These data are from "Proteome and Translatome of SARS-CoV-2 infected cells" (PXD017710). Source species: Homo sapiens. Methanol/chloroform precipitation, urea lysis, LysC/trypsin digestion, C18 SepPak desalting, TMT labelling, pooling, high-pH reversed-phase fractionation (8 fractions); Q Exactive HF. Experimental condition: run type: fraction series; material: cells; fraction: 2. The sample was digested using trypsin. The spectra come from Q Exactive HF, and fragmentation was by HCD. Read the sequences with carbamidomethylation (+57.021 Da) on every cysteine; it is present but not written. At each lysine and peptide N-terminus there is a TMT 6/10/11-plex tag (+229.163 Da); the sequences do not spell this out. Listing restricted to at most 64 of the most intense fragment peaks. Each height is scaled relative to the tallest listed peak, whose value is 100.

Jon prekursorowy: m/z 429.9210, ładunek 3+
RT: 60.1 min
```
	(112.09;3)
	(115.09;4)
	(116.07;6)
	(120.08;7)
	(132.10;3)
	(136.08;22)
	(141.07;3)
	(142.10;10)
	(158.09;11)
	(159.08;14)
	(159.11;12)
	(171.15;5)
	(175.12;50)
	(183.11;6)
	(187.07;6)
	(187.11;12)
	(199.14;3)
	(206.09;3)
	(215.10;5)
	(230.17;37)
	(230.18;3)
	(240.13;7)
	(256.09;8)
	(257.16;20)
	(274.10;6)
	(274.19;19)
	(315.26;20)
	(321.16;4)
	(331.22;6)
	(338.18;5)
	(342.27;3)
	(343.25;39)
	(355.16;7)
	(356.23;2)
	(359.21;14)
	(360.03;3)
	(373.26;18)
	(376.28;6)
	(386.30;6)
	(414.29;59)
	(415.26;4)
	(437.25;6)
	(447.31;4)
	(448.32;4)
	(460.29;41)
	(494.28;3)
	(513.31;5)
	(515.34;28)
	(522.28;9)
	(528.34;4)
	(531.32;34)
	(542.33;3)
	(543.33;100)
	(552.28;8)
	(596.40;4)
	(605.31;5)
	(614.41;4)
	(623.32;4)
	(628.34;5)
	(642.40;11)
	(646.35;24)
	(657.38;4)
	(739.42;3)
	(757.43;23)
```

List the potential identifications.
1. IAEVDASVVR (confidence 0.99)

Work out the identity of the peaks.
* 175.12 = y1
* 274.19 = y2
* 373.26 = y3
* 460.29 = y4
* 531.32 = y5
* 646.35 = y6
* 343.25 = b1
* 414.29 = b2
* 543.33 = b3
* 642.40 = b4
* 757.43 = b5
* 158.09 = y1-NH3
* 257.16 = y2-NH3
* 356.23 = y3-NH3
* 513.31 = y5-H2O
* 628.34 = y6-H2O
* 739.42 = b5-H2O
* 315.26 = a1
* 386.30 = a2
* 515.34 = a3
* 614.41 = a4
* 141.07 = AS-H2O internal
* 159.08 = AS internal
* 159.11 = SV-CO internal
* 171.15 = VV-CO internal
* 187.07 = DA internal
* 187.11 = SV internal
* 199.14 = VV internal
* 215.10 = VD internal
* 256.09 = DAS-H2O internal
* 274.10 = DAS internal
* 112.09 = immonium R-NH3
* 230.17 = cleaved tag